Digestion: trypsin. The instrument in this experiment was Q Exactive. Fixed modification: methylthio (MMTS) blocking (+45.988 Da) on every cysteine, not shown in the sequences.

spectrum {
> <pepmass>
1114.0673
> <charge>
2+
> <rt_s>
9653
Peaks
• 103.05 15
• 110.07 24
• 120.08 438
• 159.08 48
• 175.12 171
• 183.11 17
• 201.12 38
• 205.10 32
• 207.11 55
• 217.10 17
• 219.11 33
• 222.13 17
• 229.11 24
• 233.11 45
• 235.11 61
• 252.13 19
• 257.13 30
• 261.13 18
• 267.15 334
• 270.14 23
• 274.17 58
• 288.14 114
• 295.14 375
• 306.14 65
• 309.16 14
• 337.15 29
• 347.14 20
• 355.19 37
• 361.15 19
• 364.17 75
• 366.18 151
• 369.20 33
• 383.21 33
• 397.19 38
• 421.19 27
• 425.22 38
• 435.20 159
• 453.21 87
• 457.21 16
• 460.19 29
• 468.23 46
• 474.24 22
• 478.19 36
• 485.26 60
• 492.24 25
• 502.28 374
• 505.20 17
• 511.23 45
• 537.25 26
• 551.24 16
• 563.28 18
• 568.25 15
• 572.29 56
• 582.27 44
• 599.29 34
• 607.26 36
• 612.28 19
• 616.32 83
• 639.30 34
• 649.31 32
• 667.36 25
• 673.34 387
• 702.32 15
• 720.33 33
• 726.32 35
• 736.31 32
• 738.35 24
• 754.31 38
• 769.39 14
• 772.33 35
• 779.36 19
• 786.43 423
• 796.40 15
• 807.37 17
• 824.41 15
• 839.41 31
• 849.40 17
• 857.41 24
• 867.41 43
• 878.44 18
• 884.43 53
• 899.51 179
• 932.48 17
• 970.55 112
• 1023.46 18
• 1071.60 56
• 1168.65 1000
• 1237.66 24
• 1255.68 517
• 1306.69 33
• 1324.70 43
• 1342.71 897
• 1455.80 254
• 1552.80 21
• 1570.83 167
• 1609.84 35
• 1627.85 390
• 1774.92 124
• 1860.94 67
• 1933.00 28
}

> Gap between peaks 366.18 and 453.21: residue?
The step is 87.03; serine (S) has residue mass 87.03 and matches it.

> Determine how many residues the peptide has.
Length: 21 residues.

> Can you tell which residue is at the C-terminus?
Arginine, R.

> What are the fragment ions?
{"y(1) +R": 175.12, "y(4) +PMV": 502.28, "y(5) +N": 616.32, "y(6) +G": 673.34, "y(7) +L": 786.43, "y(8) +I": 899.51, "y(9) +A": 970.55, "y(10) +T": 1071.60, "y(11) +P": 1168.65, "y(12) +S": 1255.68, "y(13) +S": 1342.71, "y(14) +L": 1455.80, "y(15) +N(deam)": 1570.83, "y(16) +G": 1627.85, "y(17) +F": 1774.92, "y(19) +AS": 1933.00, "b(2) +FF": 295.14, "b(3) +A": 366.18, "b(4) +S": 453.21, "b(7) +FGN(deam)": 772.33, "y(4)-NH3": 485.26, "y(5)-NH3": 599.29, "y(12)-H2O": 1237.66, "y(13)-H2O": 1324.70, "y(16)-H2O": 1609.84, "b(4)-H2O": 435.20, "b(5)-H2O": 582.27, "b(6)-H2O": 639.30, "b(8)-H2O": 867.41, "a(2)": 267.15, "a(4)": 425.22, "int FG": 205.10, "int SF-CO": 207.11, "int FA": 219.11, "int SF": 235.11, "int PTA": 270.14, "int FAS-H2O": 288.14, "int FAS": 306.14, "imm. F": 120.08}

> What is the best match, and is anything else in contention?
{"FFASFGN(deam)LSSPTAILGNPMVR": 0.99}

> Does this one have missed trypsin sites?
None.

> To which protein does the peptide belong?
Hemoglobin subunit beta (HBB, P02112), residues 42 to 62 (not unique: other genes encoding it, 1).

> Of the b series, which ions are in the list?
b2, b3, b4 and b7.